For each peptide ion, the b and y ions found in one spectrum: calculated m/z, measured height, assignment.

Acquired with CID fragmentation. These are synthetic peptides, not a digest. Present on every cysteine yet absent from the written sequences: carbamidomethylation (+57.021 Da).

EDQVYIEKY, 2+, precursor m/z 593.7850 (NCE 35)
* 182.081 13.0 = y1+
* 245.077 2.0 = b2+
* 310.176 33.0 = y2+
* 373.135 8.0 = b3+
* 407.721 2.0 = y6++
* 439.219 61.0 = y3+
* 472.204 16.0 = b4+
* 503.248 6.0 = b8++
* 529.264 1.0 = y8++
* 552.303 69.0 = y4+
* 635.267 13.0 = b5+
* 715.366 100.0 = y5+
* 748.351 17.0 = b6+
* 814.435 19.0 = y6+
* 877.394 23.0 = b7+
* 942.493 6.0 = y7+
* 1005.489 19.0 = b8+

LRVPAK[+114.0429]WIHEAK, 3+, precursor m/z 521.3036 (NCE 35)
* 147.113 3.0 = y1+
* 185.134 8.0 = b3++
* 218.150 28.0 = y2+
* 233.660 3.0 = b4++
* 242.629 13.0 = y4++
* 269.179 2.0 = b5++
* 270.192 13.0 = b2+
* 299.171 4.0 = y5++
* 347.193 16.0 = y3+
* 369.261 18.0 = b3+
* 390.248 27.0 = b6++
* 392.211 14.0 = y6++
* 466.314 12.0 = b4+
* 483.288 79.0 = b7++
* 484.251 90.0 = y4+
* 513.280 67.0 = y7++
* 537.351 16.0 = b5+
* 539.830 22.0 = b8++
* 548.799 7.0 = y8++
* 597.336 56.0 = y5+
* 608.359 44.0 = b9++
* 646.859 10.0 = y10++
* 672.880 78.0 = b10++
* 708.399 100.0 = b11++
* 724.910 18.0 = y11++
* 779.489 16.0 = b6+
* 783.415 29.0 = y6+
* 965.568 5.0 = b7+
* 1078.652 5.0 = b8+

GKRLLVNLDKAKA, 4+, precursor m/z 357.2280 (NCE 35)
* 186.124 3.4 = b2+
* 209.145 23.7 = y4++
* 218.150 6.8 = y2+
* 228.158 11.9 = b4++
* 253.817 1.7 = y7+++
* 266.658 8.5 = y5++
* 284.700 16.9 = b5++
* 286.840 3.4 = y8+++
* 289.187 23.7 = y3+
* 298.868 10.2 = b8+++
* 323.200 8.5 = y6++
* 324.534 5.1 = y9+++
* 334.234 42.4 = b6++
* 337.210 11.9 = b9+++
* 342.225 30.5 = b3+
* 380.222 8.5 = y7++
* 391.256 32.2 = b7++
* 403.587 8.5 = b11+++
* 414.263 47.5 = y11+++
* 417.282 25.4 = y4+
* 429.756 30.5 = y8++
* 446.286 100.0 = b12+++
* 447.798 28.8 = b8++
* 455.309 10.2 = b4+
* 456.961 13.6 = y12+++
* 486.298 8.5 = y9++
* 505.311 50.8 = b9++
* 532.309 15.3 = y5+
* 542.840 5.1 = y10++
* 568.393 10.2 = b5+
* 569.359 8.5 = b10++
* 604.877 10.2 = b11++
* 645.393 5.1 = y6+
* 667.461 10.2 = b6+
* 668.925 5.1 = b12++
* 759.436 1.7 = y7+

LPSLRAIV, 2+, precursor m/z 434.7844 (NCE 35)
* 211.144 14.0 = b2+
* 231.170 1.0 = y2+
* 286.200 2.0 = y5++
* 298.176 5.0 = b3+
* 319.703 8.0 = b6++
* 329.716 5.0 = y6++
* 376.245 58.0 = b7++
* 378.242 100.0 = y7++
* 411.260 9.0 = b4+
* 458.309 7.0 = y4+
* 567.361 2.0 = b5+
* 571.393 4.0 = y5+
* 638.398 7.0 = b6+
* 658.425 38.0 = y6+
* 751.482 11.0 = b7+
* 755.477 12.0 = y7+

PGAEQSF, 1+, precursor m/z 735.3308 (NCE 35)
* 226.119 16.0 = b3+
* 253.118 4.0 = y2+
* 355.161 100.0 = b4+
* 381.177 12.0 = y3+
* 483.220 88.0 = b5+
* 510.219 4.0 = y4+
* 570.252 70.0 = b6+
* 581.257 5.0 = y5+
* 638.278 4.0 = y6+